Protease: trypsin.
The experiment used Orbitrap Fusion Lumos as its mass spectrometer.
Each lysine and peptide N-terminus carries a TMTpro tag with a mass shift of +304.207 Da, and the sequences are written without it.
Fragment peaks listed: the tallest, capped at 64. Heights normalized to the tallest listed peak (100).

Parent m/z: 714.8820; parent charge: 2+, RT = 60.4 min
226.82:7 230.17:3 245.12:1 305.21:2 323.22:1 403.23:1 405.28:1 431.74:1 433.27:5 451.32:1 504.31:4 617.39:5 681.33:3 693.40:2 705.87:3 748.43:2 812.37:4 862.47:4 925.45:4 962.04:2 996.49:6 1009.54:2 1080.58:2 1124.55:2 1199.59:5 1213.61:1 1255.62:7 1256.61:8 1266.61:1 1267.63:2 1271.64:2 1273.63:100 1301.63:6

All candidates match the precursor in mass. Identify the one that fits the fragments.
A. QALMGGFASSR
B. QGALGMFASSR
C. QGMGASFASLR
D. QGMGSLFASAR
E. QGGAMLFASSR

A fits best. The matched b and y ions number 11 for A, 5 for B, 2 for C, 2 for D and 5 for E.

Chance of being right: 0.99
Ion assignments: 681.33 -> y7; 812.37 -> y8; 925.45 -> y9; 996.49 -> y10; 433.27 -> b1; 504.31 -> b2; 617.39 -> b3; 748.43 -> b4; 862.47 -> b6; 1009.54 -> b7; 1080.58 -> b8; 245.12 -> y2-NH3; 405.28 -> a1; 705.87 -> precursor-H2O 2+; 305.21 -> whole tag